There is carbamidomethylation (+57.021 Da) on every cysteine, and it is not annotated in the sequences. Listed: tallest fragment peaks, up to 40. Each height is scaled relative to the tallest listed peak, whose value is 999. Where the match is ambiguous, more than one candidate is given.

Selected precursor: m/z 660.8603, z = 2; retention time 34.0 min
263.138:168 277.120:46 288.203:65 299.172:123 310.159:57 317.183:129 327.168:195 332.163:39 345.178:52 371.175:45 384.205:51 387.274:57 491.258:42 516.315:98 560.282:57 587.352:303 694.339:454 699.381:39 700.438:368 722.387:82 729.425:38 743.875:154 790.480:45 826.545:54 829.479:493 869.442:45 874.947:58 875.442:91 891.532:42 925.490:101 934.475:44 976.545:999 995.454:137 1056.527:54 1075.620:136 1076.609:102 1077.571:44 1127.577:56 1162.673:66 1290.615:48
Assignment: TGSVFEIAEVLR
Reliability: confident, 99%
Runners-up: none in contention
Modifications: none; Chemical formula: C59H97N15O19; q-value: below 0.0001; Source protein: CarD family transcriptional regulator (BHS09_12625, A0A4Y6DDX4); Protein's organism: Myxococcus xanthus; Residues the ladder does not order: T1-S3, L11-R12
Assignments: 976.545 y8, 829.479 y7, 700.438 y6, 587.352 y5, 327.168 b4-H2O, 1075.620 y9, 317.183 a4, 516.315 y4, 288.203 y2, 387.274 y3, 345.178 b4, 277.120 int FE

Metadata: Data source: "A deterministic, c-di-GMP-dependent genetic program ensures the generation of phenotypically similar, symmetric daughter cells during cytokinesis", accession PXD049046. This sample is of Myxococcus xanthus origin. Digestion of the proteins employed trypsin. Measured on Orbitrap Exploris 480 (HCD).